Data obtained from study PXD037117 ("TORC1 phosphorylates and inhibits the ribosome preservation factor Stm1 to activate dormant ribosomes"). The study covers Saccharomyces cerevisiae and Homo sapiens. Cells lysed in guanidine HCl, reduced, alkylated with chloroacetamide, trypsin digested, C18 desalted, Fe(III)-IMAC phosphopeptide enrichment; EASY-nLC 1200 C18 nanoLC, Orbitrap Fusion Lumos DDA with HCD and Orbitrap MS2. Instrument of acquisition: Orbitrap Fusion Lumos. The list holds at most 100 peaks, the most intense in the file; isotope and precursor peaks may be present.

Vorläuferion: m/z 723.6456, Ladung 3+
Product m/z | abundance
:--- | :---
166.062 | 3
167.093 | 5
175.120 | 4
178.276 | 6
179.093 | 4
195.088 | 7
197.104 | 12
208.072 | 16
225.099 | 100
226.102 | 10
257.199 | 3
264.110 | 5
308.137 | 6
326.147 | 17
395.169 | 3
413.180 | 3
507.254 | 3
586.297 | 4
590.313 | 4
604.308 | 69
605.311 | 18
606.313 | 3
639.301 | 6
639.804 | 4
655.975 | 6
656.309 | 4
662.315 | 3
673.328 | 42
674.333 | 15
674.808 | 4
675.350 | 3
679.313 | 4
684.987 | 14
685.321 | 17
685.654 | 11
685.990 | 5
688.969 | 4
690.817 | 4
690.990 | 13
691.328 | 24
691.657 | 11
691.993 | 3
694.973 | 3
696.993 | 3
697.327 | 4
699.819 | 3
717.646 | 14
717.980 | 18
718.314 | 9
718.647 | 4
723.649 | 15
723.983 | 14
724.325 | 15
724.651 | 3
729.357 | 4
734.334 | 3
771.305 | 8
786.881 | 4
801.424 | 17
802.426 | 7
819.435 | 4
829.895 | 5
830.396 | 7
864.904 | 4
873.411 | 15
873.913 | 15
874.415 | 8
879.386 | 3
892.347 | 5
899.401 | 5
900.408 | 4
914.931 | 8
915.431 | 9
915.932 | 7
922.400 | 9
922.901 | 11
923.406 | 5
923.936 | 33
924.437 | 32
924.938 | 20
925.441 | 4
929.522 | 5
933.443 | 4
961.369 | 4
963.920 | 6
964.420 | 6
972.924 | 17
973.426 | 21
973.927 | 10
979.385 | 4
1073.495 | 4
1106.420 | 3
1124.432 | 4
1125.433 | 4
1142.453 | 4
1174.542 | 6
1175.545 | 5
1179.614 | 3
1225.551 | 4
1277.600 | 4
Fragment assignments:
225.099: b2
604.308: y6
673.328: y7-H3PO4
923.936: y17-H3PO4²⁺
924.437: y17-H3PO4²⁺ M+1
691.328: prec-H3PO4³⁺ M+1
973.426: y17²⁺ M+1
924.938: y17-H3PO4²⁺ M+2
717.980: prec-H2O³⁺ M+1
605.311: y6 M+1
326.147: b3
972.924: y17²⁺
801.424: y8-H3PO4
724.325: prec³⁺ M+2
674.333: y7-H3PO4 M+1
723.649: prec³⁺
873.913: y16-H3PO4²⁺ M+1
873.411: y16-H3PO4²⁺
717.646: prec-H2O³⁺
723.983: prec³⁺ M+1
690.990: prec-H3PO4³⁺
197.104: a2
691.657: prec-H3PO4³⁺ M+2
922.901: y16²⁺ M+1
973.927: y17²⁺ M+2
226.102: b2 M+1
718.314: prec-H2O³⁺ M+2
922.400: y16²⁺
771.305: y7
874.415: y16-H3PO4²⁺ M+2
830.396: y15-H3PO4²⁺ M+1
802.426: y8-H3PO4 M+1
639.301: y11²⁺
964.420: y17-H2O²⁺ M+1
963.920: y17-H2O²⁺
308.137: b3-H2O
899.401: y8
929.522: y9-H3PO4
829.895: y15-H3PO4²⁺
892.347: b8
923.406: y16²⁺ M+2
925.441: y17-H3PO4²⁺ M+3
1142.453: b10
175.120: y1
718.647: prec-H2O³⁺ M+3
1124.432: b10-H2O
961.369: b9-H2O
586.297: y6-H2O
979.385: b9
639.804: y11²⁺ M+1
690.817: b12-H2O²⁺
1125.433: b10-H2O M+1
729.357: y13-H3PO4²⁺
590.313: y11-H3PO4²⁺
1277.600: y11
900.408: y8 M+1
395.169: b4-H2O
606.313: y6 M+2
507.254: y5
257.199: internal-KK
724.651: prec³⁺ M+3
413.180: b4
699.819: b12²⁺
734.334: b13-H3PO4²⁺
691.993: prec-H3PO4³⁺ M+3
1179.614: y11-H3PO4
Proposed peptide: SHTSSNYDSYKKS(ph)PGSTSR (almost certain)
Precursor neutral mass: 2167.915 Da